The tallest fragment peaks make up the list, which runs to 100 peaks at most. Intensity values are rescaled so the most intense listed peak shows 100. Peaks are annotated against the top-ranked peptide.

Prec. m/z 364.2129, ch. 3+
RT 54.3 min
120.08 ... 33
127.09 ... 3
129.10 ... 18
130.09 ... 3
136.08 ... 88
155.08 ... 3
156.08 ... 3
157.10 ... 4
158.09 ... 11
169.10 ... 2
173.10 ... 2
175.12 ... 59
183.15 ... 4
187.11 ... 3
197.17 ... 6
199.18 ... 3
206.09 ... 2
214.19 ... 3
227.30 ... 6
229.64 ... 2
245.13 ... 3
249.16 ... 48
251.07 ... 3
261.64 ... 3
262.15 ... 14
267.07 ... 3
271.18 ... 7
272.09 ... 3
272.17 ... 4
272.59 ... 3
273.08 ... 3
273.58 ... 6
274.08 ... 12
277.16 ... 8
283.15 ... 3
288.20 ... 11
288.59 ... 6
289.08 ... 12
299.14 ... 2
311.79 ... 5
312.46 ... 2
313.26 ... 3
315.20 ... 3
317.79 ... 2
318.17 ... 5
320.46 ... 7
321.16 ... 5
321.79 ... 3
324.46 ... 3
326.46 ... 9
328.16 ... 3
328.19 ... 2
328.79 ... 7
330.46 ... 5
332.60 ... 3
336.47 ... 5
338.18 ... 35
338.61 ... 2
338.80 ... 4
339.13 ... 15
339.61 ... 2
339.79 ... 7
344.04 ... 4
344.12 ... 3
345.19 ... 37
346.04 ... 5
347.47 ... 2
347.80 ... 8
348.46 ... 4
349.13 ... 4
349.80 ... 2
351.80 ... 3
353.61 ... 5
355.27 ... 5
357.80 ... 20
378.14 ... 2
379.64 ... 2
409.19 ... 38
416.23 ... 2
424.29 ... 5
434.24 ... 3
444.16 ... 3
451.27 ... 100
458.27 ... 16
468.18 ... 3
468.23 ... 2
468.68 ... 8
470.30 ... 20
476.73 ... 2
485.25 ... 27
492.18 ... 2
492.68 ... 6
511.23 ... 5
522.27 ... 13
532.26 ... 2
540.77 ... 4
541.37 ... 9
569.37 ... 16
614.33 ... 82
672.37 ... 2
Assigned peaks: y1 at 175.12, y2 at 262.15, y3 at 409.19, y4 at 522.27, y4++ at 261.64, b3 at 355.27, b4 at 470.30, b5 at 569.37, y1-NH3 at 158.09, y2-NH3 at 245.13, y3-CH4SO at 345.19, y4-CH4SO at 458.27, y4-CH4SO++ at 229.64, y6-CH4SO at 672.37, a2 at 214.19, a5 at 541.37
Best match: KIIDVLM(+15.99)SR
Confidence: very high
Theoretical neutral mass: 1089.6216 Da
Precursor error: -4.3 ppm
Backbone bonds with an ion: 6 of 8
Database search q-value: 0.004
Measured neutral mass: 1089.617 Da
Order taken from the database: K1-I3

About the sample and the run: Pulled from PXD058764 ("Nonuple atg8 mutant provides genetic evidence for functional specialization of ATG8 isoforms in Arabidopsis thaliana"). The sample was obtained from Arabidopsis thaliana. The sample: strain: Col-0; material: seedlings, 7-day-old; extract: streptavidin pull-down of biotinylated proteins, on-bead trypsin digest. The digesting enzyme was trypsin. The mass spectrometer used was Orbitrap Exploris 480, with HCD as the fragmentation method.